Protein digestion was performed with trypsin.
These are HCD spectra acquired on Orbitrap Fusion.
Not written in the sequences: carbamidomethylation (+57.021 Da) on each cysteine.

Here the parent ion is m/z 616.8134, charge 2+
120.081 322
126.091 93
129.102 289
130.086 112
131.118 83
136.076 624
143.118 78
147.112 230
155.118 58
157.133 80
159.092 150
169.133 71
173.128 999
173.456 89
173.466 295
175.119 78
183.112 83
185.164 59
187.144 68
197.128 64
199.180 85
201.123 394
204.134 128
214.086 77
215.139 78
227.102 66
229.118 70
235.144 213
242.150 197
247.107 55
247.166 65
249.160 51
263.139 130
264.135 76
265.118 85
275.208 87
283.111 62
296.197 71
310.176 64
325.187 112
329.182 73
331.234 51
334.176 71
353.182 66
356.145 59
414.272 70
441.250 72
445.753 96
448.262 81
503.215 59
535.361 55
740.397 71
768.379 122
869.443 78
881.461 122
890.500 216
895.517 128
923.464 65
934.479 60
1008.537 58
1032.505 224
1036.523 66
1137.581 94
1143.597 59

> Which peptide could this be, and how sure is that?
SIYEDALFFK
P(correct): 99%

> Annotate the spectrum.
| m/z | ion |
|---|---|
| 147.112 | y1 |
| 441.250 | y3 |
| 740.397 | y6 |
| 869.443 | y7 |
| 1032.505 | y8 |
| 201.123 | b2 |
| 129.102 | y1-H2O |
| 130.086 | y1-NH3 |
| 183.112 | b2-H2O |
| 173.128 | a2 |
| 120.081 | imm. F |
| 136.076 | imm. Y |

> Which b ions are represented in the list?
b2.

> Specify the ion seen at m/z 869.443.
The peak at m/z 869.443 is y7: the last 7 residues (EDALFFK), charge 1+.

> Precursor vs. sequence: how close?
The calculated m/z equals 616.8135; accordingly, the error equals -0.2 ppm.